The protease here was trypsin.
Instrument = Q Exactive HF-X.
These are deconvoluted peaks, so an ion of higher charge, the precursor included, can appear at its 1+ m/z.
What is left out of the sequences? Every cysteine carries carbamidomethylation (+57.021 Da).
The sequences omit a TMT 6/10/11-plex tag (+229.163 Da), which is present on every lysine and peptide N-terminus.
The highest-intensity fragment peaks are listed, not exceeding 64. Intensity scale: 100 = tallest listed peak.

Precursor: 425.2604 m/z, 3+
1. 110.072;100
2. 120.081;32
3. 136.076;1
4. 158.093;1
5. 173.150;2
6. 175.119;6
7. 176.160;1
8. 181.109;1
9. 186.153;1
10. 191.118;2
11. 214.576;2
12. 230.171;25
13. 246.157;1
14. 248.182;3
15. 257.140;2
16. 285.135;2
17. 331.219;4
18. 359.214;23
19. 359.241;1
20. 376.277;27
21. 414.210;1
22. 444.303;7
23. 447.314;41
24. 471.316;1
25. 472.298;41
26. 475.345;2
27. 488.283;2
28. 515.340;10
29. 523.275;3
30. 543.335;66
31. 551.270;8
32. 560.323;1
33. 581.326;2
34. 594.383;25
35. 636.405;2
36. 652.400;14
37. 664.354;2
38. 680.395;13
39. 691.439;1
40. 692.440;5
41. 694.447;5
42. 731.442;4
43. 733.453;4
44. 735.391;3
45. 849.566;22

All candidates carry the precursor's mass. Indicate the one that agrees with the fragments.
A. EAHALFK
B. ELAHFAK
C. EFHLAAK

B.

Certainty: 0.99
Labelled peaks: 376.277 y1, 447.314 y2, 594.383 y3, 731.442 y4, 359.214 b1, 472.298 b2, 543.335 b3, 680.395 b4, 331.219 a1, 444.303 a2, 515.340 a3, 652.400 a4, 257.140 HF-CO internal, 285.135 HF internal, 110.072 immonium H, 120.081 immonium F, 230.171 cleaved tag